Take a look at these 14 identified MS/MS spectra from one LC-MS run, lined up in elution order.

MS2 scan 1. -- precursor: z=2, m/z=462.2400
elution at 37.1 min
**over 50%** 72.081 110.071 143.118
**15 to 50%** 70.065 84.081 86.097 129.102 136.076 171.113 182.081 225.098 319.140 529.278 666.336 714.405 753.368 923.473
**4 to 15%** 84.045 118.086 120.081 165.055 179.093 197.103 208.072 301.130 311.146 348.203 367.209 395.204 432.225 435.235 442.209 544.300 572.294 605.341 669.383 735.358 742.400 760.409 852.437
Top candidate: AVSHPLHY, probability 0.99
Modified residues: none
Calculated mass: 922.4661 Da
Backbone bonds with an ion: 7 of 7
Protein: Olfactory receptor 2V1 (OR2V1, Q8NHB1)
Neutral mass: 922.465 Da
Assigned peaks:
imm(P) 70.065
imm(V) 72.081
imm(L/I) 86.097
imm(H) 110.071
imm(Y) 136.076
a2 143.118
b2 171.113
y1 182.081
internal SH-28 197.103
internal SH 225.098
y2-18 301.130
y2 319.140
internal HPL 348.203
a4 367.209
b4 395.204
y3 432.225
internal SHPL 435.235
y4 529.278
b6 605.341
y5 666.336
a7 714.405
y6-18 735.358
b7 742.400
y6 753.368
y7 852.437
precursor 923.473

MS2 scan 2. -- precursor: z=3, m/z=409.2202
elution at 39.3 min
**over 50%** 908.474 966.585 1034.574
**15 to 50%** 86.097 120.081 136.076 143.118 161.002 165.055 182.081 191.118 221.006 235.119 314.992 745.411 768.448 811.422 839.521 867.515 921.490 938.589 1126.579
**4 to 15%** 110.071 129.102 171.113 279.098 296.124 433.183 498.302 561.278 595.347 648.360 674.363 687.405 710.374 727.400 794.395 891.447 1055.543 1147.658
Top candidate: VAFPHIKHNY, probability 0.99
Modified residues: none
Calculated mass: 1224.6404 Da
Backbone bonds with an ion: 9 of 9
Protein: X-ray repair cross-complementing protein 5 (XRCC5, P13010)
Neutral mass: 1224.639 Da
Assigned peaks:
imm(L/I) 86.097
imm(H) 110.071
imm(F) 120.081
imm(Y) 136.076
a2 143.118
b2 171.113
y1 182.081
internal PH 235.119
y2-17 279.098
y2 296.124
y3 433.183
y4 561.278
y5 674.363
internal PHIKHN 727.400
y6-17 794.395
y6 811.422
y7-17 891.447
y7 908.474
y8 1055.543
y9 1126.579

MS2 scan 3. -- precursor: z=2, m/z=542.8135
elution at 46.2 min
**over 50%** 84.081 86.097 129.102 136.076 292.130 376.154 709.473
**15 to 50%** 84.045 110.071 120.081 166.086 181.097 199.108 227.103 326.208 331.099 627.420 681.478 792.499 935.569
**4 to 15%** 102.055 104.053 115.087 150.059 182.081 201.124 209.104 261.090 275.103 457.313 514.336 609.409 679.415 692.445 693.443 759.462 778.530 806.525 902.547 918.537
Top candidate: KTRPLIPEM, probability 0.85
Modified residues: none
Calculated mass: 1083.6111 Da
Backbone bonds with an ion: 3 of 8
Protein: Lysine-specific demethylase 4B (KDM4B, O94953)
Neutral mass: 1083.612 Da
Assigned peaks:
imm(E-18) 84.045
imm(K-17) 84.081
imm(L/I) 86.097
imm(E) 102.055
imm(M) 104.053
y1 150.059
y2-18 261.090
y3 376.154
a6 681.478
b6-17 692.445
b6 709.473
a7 778.530
b7 806.525
b8-17 918.537
b8 935.569

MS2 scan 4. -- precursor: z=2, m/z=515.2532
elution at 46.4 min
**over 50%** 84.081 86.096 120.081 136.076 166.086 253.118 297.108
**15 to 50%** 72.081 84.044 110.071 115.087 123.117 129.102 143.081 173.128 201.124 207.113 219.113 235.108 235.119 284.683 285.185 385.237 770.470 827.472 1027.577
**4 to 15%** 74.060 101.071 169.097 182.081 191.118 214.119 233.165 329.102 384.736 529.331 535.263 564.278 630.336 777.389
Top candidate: AAAPHSIESF, probability 0.99
Modified residues: none
Calculated mass: 1028.4927 Da
Backbone bonds with an ion: 5 of 9
Protein: tRNA (guanine-N(7)-)-methyltransferase non-catalytic subunit WDR4 (WDR4, P57081)
Neutral mass: 1028.492 Da
Assigned peaks:
imm(E-18) 84.044
imm(L/I) 86.096
imm(H) 110.071
a2 115.087
imm(F) 120.081
b2 143.081
y1 166.086
b3 214.119
y2-18 235.108
y2 253.118
b6 535.263
internal PHSIE 564.278
b7-18 630.336
b8 777.389

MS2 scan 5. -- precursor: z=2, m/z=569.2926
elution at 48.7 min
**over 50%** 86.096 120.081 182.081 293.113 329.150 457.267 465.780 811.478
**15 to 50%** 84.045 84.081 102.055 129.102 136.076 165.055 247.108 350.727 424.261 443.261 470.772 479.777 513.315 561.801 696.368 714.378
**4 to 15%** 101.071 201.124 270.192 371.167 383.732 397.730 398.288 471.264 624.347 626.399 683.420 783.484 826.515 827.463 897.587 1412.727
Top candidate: NSKLPSSIEY, probability 0.90
Modified residues: none
Calculated mass: 1136.5714 Da
Backbone bonds with an ion: 4 of 9
Protein: Ubiquitin-protein ligase E3C (UBE3C, Q15386)
Neutral mass: 1136.571 Da
Assigned peaks:
imm(E-18) 84.045
imm(K-17) 84.081
imm(L/I) 86.096
imm(E) 102.055
imm(Y) 136.076
y1 182.081
y2-18 293.113
b4 443.261
b7-18 696.368
b7 714.378
b8 827.463

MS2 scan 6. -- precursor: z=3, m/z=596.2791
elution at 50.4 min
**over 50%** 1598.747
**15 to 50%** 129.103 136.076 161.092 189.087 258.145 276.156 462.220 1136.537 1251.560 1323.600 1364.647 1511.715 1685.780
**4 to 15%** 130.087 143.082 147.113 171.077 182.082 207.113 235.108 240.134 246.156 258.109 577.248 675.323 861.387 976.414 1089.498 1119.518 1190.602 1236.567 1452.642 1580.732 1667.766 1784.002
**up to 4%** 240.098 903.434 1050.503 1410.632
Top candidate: TSSFLDQRFQDADEK, probability 0.99
Modified residues: none
Calculated mass: 1785.8170 Da
Backbone bonds with an ion: 10 of 14
Protein: Endothelin-converting enzyme 1 (ECE1, P42892)
Neutral mass: 1785.815 Da
Assigned peaks:
y1-18 129.103
y1-17 130.087
y1 147.113
a2 161.092
b2-18 171.077
b2 189.087
internal SF-28 207.113
internal SF 235.108
b3-18 258.109
y2-18 258.145
y2 276.156
y4 462.220
y5 577.248
y9-17 1119.518
y9 1136.537
y10 1251.560
y11 1364.647
y12 1511.715
y13-18 1580.732
y13 1598.747
y14-18 1667.766
y14 1685.780

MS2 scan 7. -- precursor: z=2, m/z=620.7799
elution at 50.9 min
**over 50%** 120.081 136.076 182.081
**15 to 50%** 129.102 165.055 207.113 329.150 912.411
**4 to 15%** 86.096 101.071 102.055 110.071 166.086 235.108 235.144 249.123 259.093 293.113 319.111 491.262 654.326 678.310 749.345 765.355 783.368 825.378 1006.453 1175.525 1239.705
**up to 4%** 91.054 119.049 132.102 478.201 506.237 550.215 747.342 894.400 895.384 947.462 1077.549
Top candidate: YAKQYEEFY, probability 0.99
Modified residues: none
Calculated mass: 1239.5448 Da
Backbone bonds with an ion: 6 of 8
Protein: DNA replication licensing factor MCM3 (MCM3, P25205)
Neutral mass: 1239.545 Da
Assigned peaks:
imm(Q) 101.071
imm(E) 102.055
imm(F) 120.081
imm(Y) 136.076
y1 182.081
a2 207.113
b2 235.108
internal EE 259.093
internal YE 293.113
y2 329.150
b4 491.262
internal QYEE 550.215
b5 654.326
b6-18 765.355
b6 783.368
b7-18 894.400
b7-17 895.384
b7 912.411
y7 1006.453

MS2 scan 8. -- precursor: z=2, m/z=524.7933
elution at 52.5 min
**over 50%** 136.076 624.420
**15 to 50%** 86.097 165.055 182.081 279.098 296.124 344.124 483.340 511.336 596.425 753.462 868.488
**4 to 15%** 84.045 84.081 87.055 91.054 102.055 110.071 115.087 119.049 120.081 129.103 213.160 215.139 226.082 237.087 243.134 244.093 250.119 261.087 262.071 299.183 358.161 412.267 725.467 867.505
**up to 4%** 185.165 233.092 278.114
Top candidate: AARLVLENY, probability 0.99
Modified residues: none
Calculated mass: 1047.5713 Da
Backbone bonds with an ion: 6 of 8
Protein: Polycomb group protein ASXL1 (ASXL1, Q8IXJ9)
Neutral mass: 1047.572 Da
Assigned peaks:
imm(E-18) 84.045
imm(L/I) 86.097
imm(N) 87.055
imm(E) 102.055
a2 115.087
imm(Y) 136.076
y1 182.081
internal LV-28 185.165
internal LV 213.160
internal LE-28 215.139
internal EN-18 226.082
internal LE 243.134
internal EN 244.093
y2-18 278.114
y2-17 279.098
y2 296.124
b3 299.183
b4 412.267
a5 483.340
b5 511.336
a6 596.425
b6 624.420
a7 725.467
b7 753.462
b8 867.505

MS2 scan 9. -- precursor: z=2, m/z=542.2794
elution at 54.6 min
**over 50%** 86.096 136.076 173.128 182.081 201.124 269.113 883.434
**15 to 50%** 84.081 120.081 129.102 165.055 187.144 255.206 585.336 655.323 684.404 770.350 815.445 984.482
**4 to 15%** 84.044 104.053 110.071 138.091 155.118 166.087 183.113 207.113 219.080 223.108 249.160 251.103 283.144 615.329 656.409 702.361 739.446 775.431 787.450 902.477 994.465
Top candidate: VTIDRVMSY, probability 0.99
Modified residues: none
Calculated mass: 1082.5430 Da
Backbone bonds with an ion: 8 of 8
Protein: Interleukin-12 subunit alpha (IL12A, P29459)
Neutral mass: 1082.544 Da
Assigned peaks:
imm(L/I) 86.096
imm(M) 104.053
imm(Y) 136.076
a2 173.128
y1 182.081
b2-18 183.113
b2 201.124
internal MS 219.080
y2-18 251.103
y2 269.113
b5 585.336
y5 655.323
a6 656.409
b6 684.404
y6 770.350
a7 787.450
b7 815.445
y7 883.434
b8 902.477
y8 984.482

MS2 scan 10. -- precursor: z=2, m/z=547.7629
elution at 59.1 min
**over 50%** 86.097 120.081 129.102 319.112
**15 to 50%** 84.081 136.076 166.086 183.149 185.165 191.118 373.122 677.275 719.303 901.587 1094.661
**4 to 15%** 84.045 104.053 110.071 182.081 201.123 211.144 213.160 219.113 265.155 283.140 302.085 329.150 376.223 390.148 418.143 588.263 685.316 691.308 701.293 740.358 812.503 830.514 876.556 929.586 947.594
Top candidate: NTKDEMPIF, probability 0.90
Modified residues: none
Calculated mass: 1093.5114 Da
Backbone bonds with an ion: 3 of 8
Protein: E3 ubiquitin-protein ligase DZIP3 (DZIP3, Q86Y13)
Neutral mass: 1093.511 Da
Assigned peaks:
imm(E-18) 84.045
imm(K-17) 84.081
imm(L/I) 86.097
imm(M) 104.053
imm(F) 120.081
y1 166.086
y3 376.223
b5 588.263
a6 691.308
b6-18 701.293
b6 719.303
Further peaks fit a co-eluting peptide: FAKELKLVF/2 at m/z 547.83, with b2 219.113, y2 265.155, b7 830.514, y7 876.556, b8 929.586, y8 947.594

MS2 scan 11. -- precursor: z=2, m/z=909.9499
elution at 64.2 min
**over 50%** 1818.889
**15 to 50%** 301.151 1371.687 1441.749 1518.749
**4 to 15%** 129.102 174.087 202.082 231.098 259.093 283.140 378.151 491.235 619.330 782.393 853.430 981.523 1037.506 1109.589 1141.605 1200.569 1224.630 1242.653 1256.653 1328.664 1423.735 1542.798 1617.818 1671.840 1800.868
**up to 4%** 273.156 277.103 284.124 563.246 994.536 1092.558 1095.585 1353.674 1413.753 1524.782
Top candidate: NSVFDFQKAYKLTEE, probability 0.99
Modified residues: none
Calculated mass: 1817.8836 Da
Backbone bonds with an ion: 13 of 14
Protein: Deoxyribonuclease gamma (DNASE1L3, Q13609)
Neutral mass: 1817.885 Da
Assigned peaks:
a2 174.087
b2 202.082
internal TE 231.098
y2-18 259.093
a3 273.156
y2 277.103
b3-18 283.140
b3-17 284.124
b3 301.151
y3 378.151
y4 491.235
b5 563.246
y5 619.330
y6 782.393
y7 853.430
y8 981.523
b9 1037.506
y9-17 1092.558
y9 1109.589
b10 1200.569
y10 1256.653
b11 1328.664
y11-18 1353.674
y11 1371.687
a12 1413.753
b12-18 1423.735
b12 1441.749
y12 1518.749
b13-18 1524.782
b13 1542.798
y13 1617.818
b14 1671.840
precursor 1818.889

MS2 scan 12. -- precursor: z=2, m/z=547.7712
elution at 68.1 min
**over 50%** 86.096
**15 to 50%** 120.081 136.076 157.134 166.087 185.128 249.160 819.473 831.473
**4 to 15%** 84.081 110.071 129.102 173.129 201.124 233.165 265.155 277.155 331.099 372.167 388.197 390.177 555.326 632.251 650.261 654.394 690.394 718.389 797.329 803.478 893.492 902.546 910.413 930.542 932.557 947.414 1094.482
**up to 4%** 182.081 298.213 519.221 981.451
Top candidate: IAIFMEHSF, probability 0.99
Modified residues: none
Calculated mass: 1093.5267 Da
Backbone bonds with an ion: 7 of 8
Protein: Guanylate-binding protein 6 (GBP6, Q6ZN66)
Neutral mass: 1093.528 Da
Assigned peaks:
imm(L/I) 86.096
imm(H) 110.071
imm(F) 120.081
a2 157.134
y1 166.087
b2 185.128
b3 298.213
y3-18 372.167
y3 390.177
y4 519.221
y5-18 632.251
y5 650.261
y6 797.329
y7 910.413
y8 981.451
Further peaks fit a co-eluting peptide: YLADRVIVF/2 at m/z 548.31, with y2 265.155, b2 277.155, b6 718.389, y7 819.473, b7 831.473, b8 930.542, y8 932.557

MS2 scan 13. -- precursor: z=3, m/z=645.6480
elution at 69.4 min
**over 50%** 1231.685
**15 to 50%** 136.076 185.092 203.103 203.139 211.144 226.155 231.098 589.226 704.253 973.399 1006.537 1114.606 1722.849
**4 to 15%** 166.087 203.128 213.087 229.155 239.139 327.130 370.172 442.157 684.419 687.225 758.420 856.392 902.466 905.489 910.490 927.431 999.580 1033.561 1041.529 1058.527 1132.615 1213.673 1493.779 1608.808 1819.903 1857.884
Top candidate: DPNDFDPKTFFKLHDV, probability 0.99
Modified residues: none
Calculated mass: 1933.9210 Da
Backbone bonds with an ion: 10 of 15
Protein: Nucleobindin-2 (NUCB2, P80303)
Neutral mass: 1933.922 Da
Assigned peaks:
a2 185.092
b2 213.087
internal PK 226.155
b3 327.130
y3 370.172
b4 442.157
b5 589.226
b6-17 687.225
b6 704.253
y6 758.420
y7 905.489
y8 1006.537
y10-18 1213.673
y10 1231.685
y12 1493.779
y13 1608.808
y14 1722.849
y15 1819.903

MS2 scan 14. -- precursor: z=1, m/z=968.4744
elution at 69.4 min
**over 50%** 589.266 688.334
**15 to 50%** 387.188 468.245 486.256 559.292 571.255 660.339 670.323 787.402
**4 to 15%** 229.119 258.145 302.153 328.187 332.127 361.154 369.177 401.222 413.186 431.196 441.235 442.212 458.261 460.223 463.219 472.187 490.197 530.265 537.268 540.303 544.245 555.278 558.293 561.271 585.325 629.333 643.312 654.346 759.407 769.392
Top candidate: SAVEVCVVY, probability 0.99
Modified residues: none
Calculated mass: 967.4685 Da
Backbone bonds with an ion: 6 of 8
Protein: T-cell-specific surface glycoprotein CD28 (CD28, P10747)
Neutral mass: 967.467 Da
Assigned peaks:
internal VE 229.119
b3 258.145
internal VCV 302.153
internal VEV 328.187
internal EVC 332.127
b4-18 369.177
b4 387.188
internal VCVV 401.222
internal VEVC 431.196
a5 458.261
b5-18 468.245
b5 486.256
a6 561.271
b6-18 571.255
b6 589.266
a7 660.339
b7-18 670.323
b7 688.334
a8 759.407
b8-18 769.392
b8 787.402

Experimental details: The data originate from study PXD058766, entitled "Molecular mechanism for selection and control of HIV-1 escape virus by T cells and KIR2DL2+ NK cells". Organisms in this study: Homo sapiens and Human immunodeficiency virus 1. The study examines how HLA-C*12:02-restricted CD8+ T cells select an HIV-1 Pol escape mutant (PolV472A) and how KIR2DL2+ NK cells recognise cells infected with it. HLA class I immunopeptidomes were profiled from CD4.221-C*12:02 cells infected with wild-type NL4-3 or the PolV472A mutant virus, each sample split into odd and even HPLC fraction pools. Recorded for this sample: strain: CD4.221-C*12:02; material: B lymphoblastoid cells; treatment: HIV-1 NL4-3 PolV472A infection; genotype: virus Pol V472A mutant; time: 3 days post infection; extract: HLA class I peptides (W6/32 immunoprecipitation); fraction: even fraction pool. Digestion: none; peptides measured without protease treatment. Spectra from Q Exactive HF.